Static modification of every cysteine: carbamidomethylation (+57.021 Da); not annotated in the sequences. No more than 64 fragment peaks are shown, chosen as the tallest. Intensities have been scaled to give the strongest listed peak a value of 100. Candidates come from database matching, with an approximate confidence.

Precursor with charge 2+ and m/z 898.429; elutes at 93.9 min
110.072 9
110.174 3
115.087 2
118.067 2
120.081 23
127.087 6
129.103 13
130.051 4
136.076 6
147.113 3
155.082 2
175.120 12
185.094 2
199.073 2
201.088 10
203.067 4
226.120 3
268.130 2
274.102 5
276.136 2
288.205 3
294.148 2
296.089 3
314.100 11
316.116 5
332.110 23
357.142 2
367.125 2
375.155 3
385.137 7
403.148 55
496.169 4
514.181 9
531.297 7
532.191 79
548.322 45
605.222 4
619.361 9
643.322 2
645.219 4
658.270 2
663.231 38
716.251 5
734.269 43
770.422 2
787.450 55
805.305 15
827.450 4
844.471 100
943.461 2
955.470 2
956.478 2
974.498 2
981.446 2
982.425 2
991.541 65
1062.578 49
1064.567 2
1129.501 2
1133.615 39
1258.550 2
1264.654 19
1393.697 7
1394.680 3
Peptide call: [Acetyl]-SSDAEMAAFGPAAPYLR (high)
Elemental formula: C79H118N20O26S
Bond coverage: 13 of 16
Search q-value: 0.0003
Residues the ladder does not order: S2-D3, P11-A12, P14-Y15
Assignments: 120.081: imm(F) | 127.087: int GP-CO | 130.051: b1 | 136.076: imm(Y) | 155.082: int GP | 175.120: y1 | 199.073: b2-H2O | 201.088: int AE | 203.067: int SD | 226.120: int GPA | 274.102: int SDA | 276.136: int AFG | 288.205: y2 | 314.100: b3-H2O | 316.116: int DAE | 332.110: b3 | 375.155: a4 | 385.137: b4-H2O | 403.148: b4 | 514.181: b5-H2O | 531.297: y4-NH3 | 532.191: b5 | 548.322: y4 | 619.361: y5 | 645.219: b6-H2O | 663.231: b6 | 734.269: b7 | 770.422: y7-NH3 | 787.450: y7 | 805.305: b8 | 827.450: y8-NH3 | 844.471: y8 | 991.541: y9 | 1062.578: y10 | 1133.615: y11 | 1264.654: y12 | 1393.697: y13

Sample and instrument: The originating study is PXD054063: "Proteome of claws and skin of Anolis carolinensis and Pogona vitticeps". The study's record names Anolis carolinensis and Pogona vitticeps. Recorded for this sample: material: back skin. Cleaved with trypsin. Note that the data were acquired on Orbitrap Exploris 480 with HCD fragmentation.